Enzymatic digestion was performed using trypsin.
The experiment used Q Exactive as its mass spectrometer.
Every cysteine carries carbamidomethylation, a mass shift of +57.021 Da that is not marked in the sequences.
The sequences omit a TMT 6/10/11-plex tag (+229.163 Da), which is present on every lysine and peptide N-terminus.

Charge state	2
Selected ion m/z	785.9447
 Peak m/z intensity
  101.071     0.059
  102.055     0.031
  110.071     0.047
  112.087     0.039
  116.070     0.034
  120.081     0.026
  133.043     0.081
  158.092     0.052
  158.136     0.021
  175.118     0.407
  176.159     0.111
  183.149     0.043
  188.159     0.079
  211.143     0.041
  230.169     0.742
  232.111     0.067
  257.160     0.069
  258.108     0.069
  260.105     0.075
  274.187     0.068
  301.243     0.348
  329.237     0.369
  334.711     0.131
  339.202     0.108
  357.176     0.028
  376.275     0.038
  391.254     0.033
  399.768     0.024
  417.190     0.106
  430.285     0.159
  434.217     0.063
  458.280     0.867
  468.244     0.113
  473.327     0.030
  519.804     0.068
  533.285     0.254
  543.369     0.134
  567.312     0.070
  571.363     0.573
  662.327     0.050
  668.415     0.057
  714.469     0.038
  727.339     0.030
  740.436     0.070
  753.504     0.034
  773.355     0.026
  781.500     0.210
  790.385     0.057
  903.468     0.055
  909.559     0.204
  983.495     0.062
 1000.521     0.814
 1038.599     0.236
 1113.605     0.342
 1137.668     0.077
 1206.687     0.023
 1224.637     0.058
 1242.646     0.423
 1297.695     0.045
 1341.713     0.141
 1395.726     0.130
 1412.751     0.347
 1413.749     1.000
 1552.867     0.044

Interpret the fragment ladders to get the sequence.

Neutral mass 1569.875 Da (precursor m/z 785.9447, 2+).

With water plus a proton (19.018) as the starting point, the y ladder from the C-terminus reads:
y1 175.118: +156.100 = R
y2 274.187: +99.069 = V
y3 434.217: +160.030 = C(+57.02)
y4 533.285: +99.068 = V
y5 662.327: +129.042 = E
y6 790.385: +128.058 = Q
y7 903.468: +113.083 = L/I
y8 1000.521: +97.053 = P
y9 1113.605: +113.084 = L/I
y10 1242.646: +129.041 = E
Last y ion to MH+: 328.24 = V with the terminal +229.16

b-ion series, N-terminus onward, starting at 1.007 (a proton):
b1 329.237: +328.230 = V with the terminal +229.16
b2 458.280: +129.043 = E
b3 571.363: +113.083 = L/I
b4 668.415: +97.052 = P
b5 781.500: +113.085 = L/I
b6 909.559: +128.059 = Q
b7 1038.599: +129.040 = E
b8 1137.668: +99.069 = V
b9 1297.695: +160.027 = C(+57.02)
Whole peptide (MH+, less water) minus the last b ion: 255.18 = a gap (could be R + V, in either order)

The match is VELPLQEVCVR (calculated mass 1569.875 Da). Note that the steps do not separate L from I.

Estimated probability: 99%
Peaks accounted for:
mz,ion
101.07,imm(Q)
102.06,imm(E)
112.09,imm(R-NH3)
133.04,imm(C(cam))
158.09,y1-NH3
175.12,y1
183.15,int LP-CO
211.14,int LP
230.17,intact tag
232.11,int VC-CO
257.16,y2-NH3
258.11,int QE
260.11,int VC
274.19,y2
301.24,a1
329.24,b1
339.20,int PLQ
357.18,int QEV
417.19,y3-NH3
430.29,a2
434.22,y3
458.28,b2
468.24,int PLQE
533.29,y4
543.37,a3
567.31,int PLQEV
571.36,b3
662.33,y5
668.42,b4
727.34,int PLQEVC
753.50,a5
773.36,y6-NH3
781.50,b5
790.39,y6
903.47,y7
909.56,b6
983.50,y8-NH3
1000.52,y8
1038.60,b7
1113.61,y9
1137.67,b8
1224.64,y10-H2O
1242.65,y10
1297.70,b9